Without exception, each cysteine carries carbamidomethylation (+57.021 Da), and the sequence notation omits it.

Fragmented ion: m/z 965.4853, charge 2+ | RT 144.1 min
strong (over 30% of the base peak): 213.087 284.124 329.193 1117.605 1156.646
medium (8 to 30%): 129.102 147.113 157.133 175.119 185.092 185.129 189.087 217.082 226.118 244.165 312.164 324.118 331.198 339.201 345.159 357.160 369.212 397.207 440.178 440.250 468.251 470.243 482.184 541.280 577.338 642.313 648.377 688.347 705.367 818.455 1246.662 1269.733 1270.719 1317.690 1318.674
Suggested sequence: SEPDALAEPVCIAFVSPK (confidence 0.99)
Chemical formula: C86H136N20O28S
Precursor mass error: +0.4 ppm
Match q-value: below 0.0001
Observed mass: 1928.956 Da
Order taken from the database: S1-E2, P3-L6, P9-I12, F14-V15
Annotation: 129.102 = y1-H2O, 147.113 = y1, 189.087 = a2, 217.082 = b2, 244.165 = y2, 284.124 = int PDA, 331.198 = y3, 345.159 = int CIA, 357.160 = int PVC, 397.207 = int PDAL, 470.243 = int PVCI, 482.184 = b5-H2O, 541.280 = int PVCIA, 577.338 = y5, 648.377 = y6, 688.347 = int PVCIAF, 1117.605 = y10, 1246.662 = y11, 1317.690 = y12
Looks chimeric with: AISESTALPQILYNVPGR (2+), giving 175.119 = y1, 185.129 = b2, 329.193 = y3, 705.367 = y6, 818.455 = y7, 1156.646 = y10, 1269.733 = y11

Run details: The study covers Candida albicans and Proteus mirabilis HI4320. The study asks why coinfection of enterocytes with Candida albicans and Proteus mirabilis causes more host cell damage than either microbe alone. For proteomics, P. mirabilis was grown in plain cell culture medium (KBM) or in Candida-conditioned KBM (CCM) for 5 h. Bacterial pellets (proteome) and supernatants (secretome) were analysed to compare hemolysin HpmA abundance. Recorded for this sample: strain: HI4320; medium: KBM cell culture medium; treatment: none (unconditioned medium); time: 5 h. Proteins were digested with trypsin. Data were collected on Q Exactive HF.